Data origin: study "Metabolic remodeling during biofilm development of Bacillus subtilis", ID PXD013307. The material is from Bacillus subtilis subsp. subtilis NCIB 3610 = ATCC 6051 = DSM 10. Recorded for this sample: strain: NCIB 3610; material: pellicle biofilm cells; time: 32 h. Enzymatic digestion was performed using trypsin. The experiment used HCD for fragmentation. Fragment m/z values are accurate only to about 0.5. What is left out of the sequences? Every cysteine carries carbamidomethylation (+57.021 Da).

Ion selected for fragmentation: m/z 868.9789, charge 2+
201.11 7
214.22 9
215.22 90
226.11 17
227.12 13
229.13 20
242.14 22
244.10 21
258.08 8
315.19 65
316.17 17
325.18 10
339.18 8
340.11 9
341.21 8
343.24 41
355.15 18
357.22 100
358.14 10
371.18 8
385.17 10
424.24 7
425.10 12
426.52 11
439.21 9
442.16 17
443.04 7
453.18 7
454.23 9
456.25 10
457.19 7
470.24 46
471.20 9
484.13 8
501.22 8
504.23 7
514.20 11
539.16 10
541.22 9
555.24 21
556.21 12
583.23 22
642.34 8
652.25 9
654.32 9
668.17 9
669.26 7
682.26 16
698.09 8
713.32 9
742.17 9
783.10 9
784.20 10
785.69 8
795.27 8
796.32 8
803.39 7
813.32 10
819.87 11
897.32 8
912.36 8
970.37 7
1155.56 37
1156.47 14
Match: VPQEEALDIGAISVPAK
Probability correct: 90%
Modifications: none
Calculated mass: 1735.9356 Da
Mass error: +4.4 ppm
Backbone bonds with an ion: 7 of 16
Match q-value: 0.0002
Source protein: Phosphoserine phosphatase RsbU (rsbU, P40399)
Protein positions: 116-132
Taxon: Bacillus subtilis
Matched peaks:
* 315.19 = y3
* 501.22 = y5
* 970.37 = y10
* 642.34 = y13^2+
* 325.18 = b3
* 454.23 = b4
* 583.23 = b5
* 654.32 = b6
* 201.11 = y2-NH3
* 555.24 = a5